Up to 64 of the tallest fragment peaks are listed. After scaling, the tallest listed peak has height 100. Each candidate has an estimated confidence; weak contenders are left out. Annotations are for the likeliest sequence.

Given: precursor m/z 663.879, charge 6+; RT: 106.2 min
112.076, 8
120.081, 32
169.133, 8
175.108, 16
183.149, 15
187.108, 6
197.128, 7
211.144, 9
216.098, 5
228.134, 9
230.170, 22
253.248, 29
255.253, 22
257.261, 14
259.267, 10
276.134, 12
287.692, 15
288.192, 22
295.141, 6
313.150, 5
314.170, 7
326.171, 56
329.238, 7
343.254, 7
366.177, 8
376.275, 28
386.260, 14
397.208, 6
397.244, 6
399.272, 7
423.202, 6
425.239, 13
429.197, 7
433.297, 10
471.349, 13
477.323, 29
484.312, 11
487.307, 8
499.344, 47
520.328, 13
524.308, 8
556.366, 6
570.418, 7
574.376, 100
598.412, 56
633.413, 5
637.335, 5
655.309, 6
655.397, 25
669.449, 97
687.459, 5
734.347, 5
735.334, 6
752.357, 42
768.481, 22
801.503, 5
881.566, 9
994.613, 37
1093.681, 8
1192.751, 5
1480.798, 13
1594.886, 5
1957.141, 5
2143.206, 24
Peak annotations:
ion	m/z
y(1) +K(+229.16)	376.275
y(2) +T	477.323
y(3) +P	574.376
y(3)²⁺	287.692
y(4) +I	687.459
y(5) +N	801.503
b(1) +(+229.16)-V	329.238
b(2) +G	386.260
b(3) +L	499.344
b(4) +V	598.412
b(5) +A	669.449
b(8) +PID	994.613
b(9) +V	1093.681
b(10) +V	1192.751
y(3)-H2O	556.366
a(3)	471.349
a(4)	570.418
int(VP-CO)	169.133
int(PI-CO)	183.149
int(VP)	197.128
int(PI)	211.144
int(NT)	216.098
int(QV)	228.134
int(FQ)	276.134
int(FF)	295.141
int(PSQ)	313.150
int(DVV)	314.170
int(PID)	326.171
int(PPGN)	366.177
int(APID)	397.208
int(FFQ)	423.202
int(PIDV)	425.239
int(PIDVV)	524.308
imm(F)	120.081
tag ion	230.170
Ranking:
1) (+229.16)-VGLVAPIDVVVPPGNTGLDPSQTSFFQVLNIPTK(+229.16) (probable)
Modifications: a TMT 6/10/11-plex tag on the N-terminus and a TMT 6/10/11-plex tag on K34; Molecular formula: C178[13C]8H299N41[15N]2O52; Bonds covered: 13 of 33; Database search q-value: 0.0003; Neutral mass: 3977.230 Da; Stretches of unproven order: P6-D8, V11-L29

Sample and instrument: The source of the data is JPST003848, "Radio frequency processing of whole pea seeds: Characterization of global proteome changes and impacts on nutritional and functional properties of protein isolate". Species of origin: Lathyrus oleraceus subsp. oleraceus. Sample details: material: seed protein isolate. Digested with trypsin. The experiment used Q Exactive as its mass spectrometer.